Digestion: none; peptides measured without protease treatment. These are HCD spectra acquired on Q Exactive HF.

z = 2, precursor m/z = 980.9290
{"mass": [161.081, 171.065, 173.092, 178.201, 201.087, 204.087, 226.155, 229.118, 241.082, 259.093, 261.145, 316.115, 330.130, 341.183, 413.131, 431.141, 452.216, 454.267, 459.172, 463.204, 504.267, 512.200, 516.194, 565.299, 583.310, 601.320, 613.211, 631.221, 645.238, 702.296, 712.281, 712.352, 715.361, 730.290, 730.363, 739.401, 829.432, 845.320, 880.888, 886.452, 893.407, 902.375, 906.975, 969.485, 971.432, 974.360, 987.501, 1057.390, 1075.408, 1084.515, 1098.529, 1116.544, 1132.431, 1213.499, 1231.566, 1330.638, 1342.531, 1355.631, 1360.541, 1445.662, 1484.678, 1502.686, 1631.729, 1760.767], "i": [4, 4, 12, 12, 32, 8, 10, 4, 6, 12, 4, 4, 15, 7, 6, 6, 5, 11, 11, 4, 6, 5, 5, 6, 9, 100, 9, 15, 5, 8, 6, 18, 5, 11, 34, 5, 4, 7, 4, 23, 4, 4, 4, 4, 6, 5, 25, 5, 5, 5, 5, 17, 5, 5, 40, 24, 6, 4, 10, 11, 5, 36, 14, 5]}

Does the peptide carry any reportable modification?
Negative.

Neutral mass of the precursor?
Result 1959.843 Da; calc: (m/z − 1.00728) × 2.

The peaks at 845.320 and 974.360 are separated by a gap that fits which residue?
With a residue mass of 129.043, glutamate (E) matches the gap of 129.040.

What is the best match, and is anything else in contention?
{"AEEEGDVDETGVEPKDIE": 0.99}

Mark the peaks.
261.145 [y(2)+ +IE] | 504.267 [y(4)+ +KD] | 601.320 [y(5)+ +P] | 730.363 [y(6)+ +E] | 829.432 [y(7)+ +V] | 886.452 [y(8)+ +G] | 987.501 [y(9)+ +T] | 1116.544 [y(10)+ +E] | 1231.566 [y(11)+ +D] | 1330.638 [y(12)+ +V] | 1445.662 [y(13)+ +D] | 1502.686 [y(14)+ +G] | 1631.729 [y(15)+ +E] | 1760.767 [y(16)+ +E] | 880.888 [y(16)++] | 201.087 [b(2)+ +AE] | 330.130 [b(3)+ +E] | 459.172 [b(4)+ +E] | 516.194 [b(5)+ +G] | 631.221 [b(6)+ +D] | 730.290 [b(7)+ +V] | 845.320 [b(8)+ +D] | 974.360 [b(9)+ +E] | 1075.408 [b(10)+ +T] | 1132.431 [b(11)+ +G] | 1360.541 [b(13)+ +VE] | 583.310 [y(5)-H2O+] | 712.352 [y(6)-H2O+] | 969.485 [y(9)-H2O+] | 1098.529 [y(10)-H2O+] | 1484.678 [y(14)-H2O+] | 613.211 [b(6)-H2O+] | 712.281 [b(7)-H2O+] | 1057.390 [b(10)-H2O+] | 1342.531 [b(13)-H2O+] | 173.092 [a(2)+] | 702.296 [a(7)+] | 226.155 [int PK] | 229.118 [int VE] | 241.082 [int EE-H2O] | 259.093 [int EE] | 316.115 [int EEG] | 341.183 [int PKD] | 431.141 [int EEGD] | 454.267 [int VEPK]